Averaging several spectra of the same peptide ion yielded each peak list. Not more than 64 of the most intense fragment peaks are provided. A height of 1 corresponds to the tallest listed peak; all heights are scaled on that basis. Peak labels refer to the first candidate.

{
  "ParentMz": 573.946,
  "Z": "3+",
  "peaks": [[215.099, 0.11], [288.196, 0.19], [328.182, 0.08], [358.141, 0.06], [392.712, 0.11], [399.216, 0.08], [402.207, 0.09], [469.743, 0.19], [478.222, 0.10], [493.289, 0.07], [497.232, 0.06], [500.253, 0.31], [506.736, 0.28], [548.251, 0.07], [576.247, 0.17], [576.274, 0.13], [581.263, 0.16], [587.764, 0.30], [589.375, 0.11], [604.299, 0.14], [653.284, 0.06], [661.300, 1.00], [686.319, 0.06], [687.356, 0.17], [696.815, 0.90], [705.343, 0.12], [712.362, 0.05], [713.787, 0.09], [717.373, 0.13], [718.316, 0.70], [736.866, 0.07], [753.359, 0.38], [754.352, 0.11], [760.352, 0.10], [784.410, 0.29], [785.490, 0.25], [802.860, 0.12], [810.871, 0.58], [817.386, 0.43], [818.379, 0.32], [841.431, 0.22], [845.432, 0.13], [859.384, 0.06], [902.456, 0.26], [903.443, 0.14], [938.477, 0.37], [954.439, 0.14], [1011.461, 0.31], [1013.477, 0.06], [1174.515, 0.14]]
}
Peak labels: 215.10 = b2; 328.18 = b3; 358.14 = internal YGH; 399.22 = b4; 497.23 = y8-H2O++; 581.26 = y4; 587.76 = y9++; 661.30 = y10++; 696.82 = y11++; 718.32 = y5; 753.36 = y12++; 810.87 = y13++; 817.39 = y6; 818.38 = y6 M+1; 954.44 = y7; 1011.46 = y8; 1174.52 = y9
Best candidate: VDLAFYGHVHNYER (firm, 99%)
Molecular formula: C79H110N22O22
Explained intensity: 54%
Bond coverage: 10 of 13
Order taken from the database: N11-R14

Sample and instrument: The sample is from Zea mays. Fragmentation technique: CID.